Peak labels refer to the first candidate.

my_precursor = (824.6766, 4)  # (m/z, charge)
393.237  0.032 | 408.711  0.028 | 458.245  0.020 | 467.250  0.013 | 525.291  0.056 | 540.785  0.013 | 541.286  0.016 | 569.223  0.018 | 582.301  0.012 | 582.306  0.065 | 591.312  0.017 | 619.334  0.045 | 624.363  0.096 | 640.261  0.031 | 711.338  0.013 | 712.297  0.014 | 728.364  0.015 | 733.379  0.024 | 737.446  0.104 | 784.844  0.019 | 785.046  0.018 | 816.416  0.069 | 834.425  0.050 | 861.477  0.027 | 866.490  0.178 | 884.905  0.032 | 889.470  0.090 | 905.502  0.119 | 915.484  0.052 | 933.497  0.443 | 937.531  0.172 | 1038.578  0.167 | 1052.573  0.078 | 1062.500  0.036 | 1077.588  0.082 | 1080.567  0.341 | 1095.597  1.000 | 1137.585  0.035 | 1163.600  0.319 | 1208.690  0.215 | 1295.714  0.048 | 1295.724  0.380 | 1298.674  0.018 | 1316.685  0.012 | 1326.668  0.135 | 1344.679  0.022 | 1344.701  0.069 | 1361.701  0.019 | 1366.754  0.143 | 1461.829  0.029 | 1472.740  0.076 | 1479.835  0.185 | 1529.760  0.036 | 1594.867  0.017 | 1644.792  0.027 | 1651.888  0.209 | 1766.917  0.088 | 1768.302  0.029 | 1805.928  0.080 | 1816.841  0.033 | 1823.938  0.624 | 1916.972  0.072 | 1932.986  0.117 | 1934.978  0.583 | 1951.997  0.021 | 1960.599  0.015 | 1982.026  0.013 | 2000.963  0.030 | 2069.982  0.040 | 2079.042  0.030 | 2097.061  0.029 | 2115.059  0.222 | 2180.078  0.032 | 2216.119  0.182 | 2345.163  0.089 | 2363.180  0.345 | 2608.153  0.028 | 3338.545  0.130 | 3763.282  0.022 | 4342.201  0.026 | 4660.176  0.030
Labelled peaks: [(525.29, "y5"), (624.36, "y6"), (737.45, "y7"), (866.49, "y8"), (937.53, "y9"), (1038.58, "y10"), (1095.60, "y11"), (1208.69, "y12"), (1295.71, "y13"), (1366.75, "y14"), (1479.84, "y15"), (1594.87, "y16"), (1651.89, "y17"), (1766.92, "y18"), (1823.94, "y19"), (1952.00, "y20"), (2115.06, "y21"), (2216.12, "y22"), (2363.18, "y23"), (393.24, "b3"), (619.33, "b5"), (733.38, "b6"), (834.43, "b7"), (933.50, "b8"), (467.25, "b8^2+"), (1080.57, "b9"), (540.79, "b9^2+"), (591.31, "b10^2+"), (1344.68, "b11"), (1472.74, "b12"), (1529.76, "b13"), (1644.79, "b14"), (1816.84, "b16"), (2000.96, "b18"), (1077.59, "y11-H2O"), (1461.83, "y15-H2O"), (1805.93, "y19-H2O"), (1934.98, "y20-NH3"), (2097.06, "y21-H2O"), (2345.16, "y23-H2O"), (816.42, "b7-H2O"), (408.71, "b7-H2O^2+"), (915.48, "b8-H2O"), (458.25, "b8-H2O^2+"), (1163.60, "b10-H2O"), (582.30, "b10-H2O^2+"), (1326.67, "b11-H2O"), (728.36, "b12-NH3^2+"), (2069.98, "b19-H2O"), (905.50, "a8"), (1052.57, "a9"), (1316.69, "a11"), (541.29, "b9^2+ iso1")]
Putative peptide: RVHPENTVFTYQGDGDLASIGTAEIVHAAAR, probability 90%
Chemical formula: C143H223N43O47; Share of listed intensity explained: 83%; Backbone bonds with an ion: 23 of 30; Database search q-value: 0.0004; Species: Clostridioides difficile; Order taken from the database: R1-H3, P4-E5, H27-R31

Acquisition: Organism of origin: Clostridioides difficile 630. Bead-beating lysis, reduction/alkylation, Lys-C/trypsin digestion, C18 desalting, ZIC-HILIC fractionation into 10 fractions; nanoLC C18 (120 min gradient) on Apex Ultra 7 T FT-ICR, data-dependent MS/MS; 15N metabolic labelling of vegetative cells. Experimental condition: strain: 630; method: 15N metabolic labelling; ZIC-HILIC fractionation; nanoLC FT-ICR MS/MS. The proteins had been digested by trypsin.